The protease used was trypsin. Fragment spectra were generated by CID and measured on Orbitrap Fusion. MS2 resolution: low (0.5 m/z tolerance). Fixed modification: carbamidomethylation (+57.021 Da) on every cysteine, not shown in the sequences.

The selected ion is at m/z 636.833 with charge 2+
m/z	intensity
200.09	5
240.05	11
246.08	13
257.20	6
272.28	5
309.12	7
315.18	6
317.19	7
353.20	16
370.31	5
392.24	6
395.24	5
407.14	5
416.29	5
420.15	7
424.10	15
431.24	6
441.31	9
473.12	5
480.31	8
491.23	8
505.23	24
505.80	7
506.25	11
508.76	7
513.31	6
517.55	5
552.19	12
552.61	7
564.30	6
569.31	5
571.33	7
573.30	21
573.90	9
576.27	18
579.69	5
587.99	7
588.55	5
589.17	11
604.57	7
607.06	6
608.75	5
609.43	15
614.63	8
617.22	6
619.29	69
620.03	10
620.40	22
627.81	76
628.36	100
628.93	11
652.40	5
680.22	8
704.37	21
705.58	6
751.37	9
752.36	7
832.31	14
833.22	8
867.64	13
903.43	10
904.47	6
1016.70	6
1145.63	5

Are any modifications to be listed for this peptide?
Modifications to report: none.

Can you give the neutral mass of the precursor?
Neutral mass = 2 × (m/z − 1.00728) = 1271.651 Da.

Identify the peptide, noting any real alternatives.
QQLAQQASTAAR
Confidence: confident
Next best: none found

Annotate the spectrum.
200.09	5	?
240.05	11	b2-NH3
246.08	13	y2
257.20	6	b2
272.28	5	?
309.12	7	?
315.18	6	?
317.19	7	y3
353.20	16	?
370.31	5	b3
392.24	6	?
395.24	5	?
407.14	5	?
416.29	5	?
420.15	7	?
424.10	15	b4-NH3
431.24	6	?
441.31	9	b4
473.12	5	?
480.31	8	?
491.23	8	?
505.23	24	y5
505.80	7	?
506.25	11	?
508.76	7	y10++
513.31	6	?
517.55	5	?
552.19	12	b5-NH3
552.61	7	?
564.30	6	?
569.31	5	b5
571.33	7	?
573.30	21	y11++
573.90	9	?
576.27	18	y6
579.69	5	?
587.99	7	?
588.55	5	?
589.17	11	?
604.57	7	?
607.06	6	?
608.75	5	?
609.43	15	?
614.63	8	?
617.22	6	?
619.29	69	?
620.03	10	?
620.40	22	?
627.81	76	parent-H2O++
628.36	100	?
628.93	11	?
652.40	5	?
680.22	8	b6-NH3
704.37	21	y7
705.58	6	?
751.37	9	b7-NH3
752.36	7	?
832.31	14	y8
833.22	8	y8 13C
867.64	13	?
903.43	10	y9
904.47	6	y9 13C
1016.70	6	?
1145.63	5	?

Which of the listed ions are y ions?
y2, y3, y5, y6, y7, y8, y9, y10 and y11.

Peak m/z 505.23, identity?
The peak at m/z 505.23 is the ion y5, which here means the last 5 residues (STAAR), charge 1+.

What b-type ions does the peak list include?
b2, b3, b4 and b5.

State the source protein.
Chromo domain-containing protein (AB1Y20_002974, A0AB34JBW3), residues 635 to 646.